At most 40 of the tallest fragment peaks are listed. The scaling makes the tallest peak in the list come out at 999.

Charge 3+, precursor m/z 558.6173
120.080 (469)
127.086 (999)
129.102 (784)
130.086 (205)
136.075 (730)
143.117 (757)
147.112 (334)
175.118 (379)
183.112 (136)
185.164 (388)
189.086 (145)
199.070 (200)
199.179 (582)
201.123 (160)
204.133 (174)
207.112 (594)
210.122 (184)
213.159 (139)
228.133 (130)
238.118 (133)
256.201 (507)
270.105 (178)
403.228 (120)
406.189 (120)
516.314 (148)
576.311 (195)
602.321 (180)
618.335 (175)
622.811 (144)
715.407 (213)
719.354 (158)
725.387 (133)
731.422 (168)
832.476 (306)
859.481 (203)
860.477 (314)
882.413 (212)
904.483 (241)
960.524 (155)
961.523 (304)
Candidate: LIDTYDDIHDVNIK - tentative
Fragment annotation: 129.102 = y(1)-18, 130.086 = y(1)-17, 136.075 = Imm-Y, 147.112 = y(1), 199.179 = a(2), 725.387 = y(6)

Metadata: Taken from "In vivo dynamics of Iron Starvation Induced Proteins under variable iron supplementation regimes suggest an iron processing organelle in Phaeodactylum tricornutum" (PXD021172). In terms of species, the sample is from Phaeodactylum tricornutum. Recorded for this sample: material: cells. The peptides result from digestion with trypsin. Acquisition instrument: Q Exactive Plus.